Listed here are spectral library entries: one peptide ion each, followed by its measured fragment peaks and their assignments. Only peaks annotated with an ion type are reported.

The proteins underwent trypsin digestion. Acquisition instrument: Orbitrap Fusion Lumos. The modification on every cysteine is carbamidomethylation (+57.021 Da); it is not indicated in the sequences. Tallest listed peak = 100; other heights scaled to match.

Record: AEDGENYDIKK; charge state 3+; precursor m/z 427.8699
<pre>
102.055 75 [E immonium]
129.102 88 [y1-H2O]
130.086 29 [y1-NH3]
136.075 43 [Y immonium]
147.113 53 [y1]
173.092 100 [a2]
201.087 34 [b2]
275.207 44 [y2]
284.087 12 [internal EDG-H2O]
302.098 16 [internal EDG]
388.290 29 [y3]
393.141 16 [internal NYD]
446.233 6 [y7-H2O^2]
446.725 7 [y7-NH3^2]
475.232 5 [y8-NH3^2]
483.747 10 [y8^2]
503.317 24 [y4]
541.264 6 [y9^2]
666.380 29 [y5]
780.421 37 [y6]
</pre>
Assignment confidence: firm

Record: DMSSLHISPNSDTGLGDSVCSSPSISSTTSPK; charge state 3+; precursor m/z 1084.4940
<pre>
110.071 11 [H immonium]
129.102 3 [y1-H2O]
133.043 9 [C(cam) immonium]
143.117 6 [internal GL-CO]
147.112 5 [y1]
157.097 4 [y3-H2O^2]
171.111 5 [internal GL]
185.093 8 [internal SP]
219.079 11 [a2]
244.164 23 [y2]
247.074 4 [b2]
251.150 4 [internal LH]
317.091 4 [internal CSS-H2O]
331.198 10 [y3]
335.103 4 [internal CSS]
338.183 5 [internal SLH]
385.207 5 [internal SPSI]
414.163 7 [internal PNSD]
432.244 8 [y4]
502.768 5 [y10^2]
533.290 5 [y5]
620.324 8 [y6]
671.276 32 [b6]
707.358 47 [y7]
712.812 10 [b14-H2O^2]
713.304 10 [b14-NH3^2]
756.368 12 [a7]
784.363 43 [b7]
820.435 7 [y8]
871.394 42 [b8]
907.468 8 [y9]
986.515 8 [y10-H2O]
1004.520 100 [y10]
1082.487 7 [b10]
1091.544 24 [y11]
1169.521 7 [b11]
1178.585 45 [y12]
1284.536 11 [b12]
1338.622 41 [y13]
1385.590 7 [b13]
1442.625 23 [b14]
1555.700 6 [b15]
</pre>
Assignment confidence: firm

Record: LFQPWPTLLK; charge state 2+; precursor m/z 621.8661
<pre>
101.071 33 [Q immonium]
120.081 31 [F immonium]
129.102 3 [y1-H2O]
130.086 3 [y1-NH3]
147.113 6 [y1]
159.091 10 [W immonium]
181.097 4 [internal PT-H2O]
199.106 2 [internal PT]
233.164 49 [a2]
256.144 5 [internal PW-CO]
260.196 5 [y2]
261.159 22 [b2]
276.134 14 [internal FQ]
284.139 17 [internal PW]
294.180 6 [internal PTL-H2O]
312.191 11 [internal PTL]
367.174 2 [internal WPT-H2O]
370.721 2 [y6-NH3^2]
373.280 5 [y3]
385.186 1 [internal WPT]
389.217 8 [b3]
425.275 11 [internal PTLL]
474.328 4 [y4]
482.239 3 [internal PWPT]
498.268 1 [internal WPTL]
553.371 6 [y5-H2O]
571.380 82 [y5]
595.323 8 [internal PWPTL]
708.406 11 [internal PWPTLL]
739.441 2 [y6-H2O]
757.459 18 [y6]
836.495 4 [y7-H2O]
854.511 100 [y7]
964.560 35 [y8-H2O]
965.544 25 [y8-NH3]
982.570 2 [y8]
1129.637 2 [y9]
</pre>
Assignment confidence: firm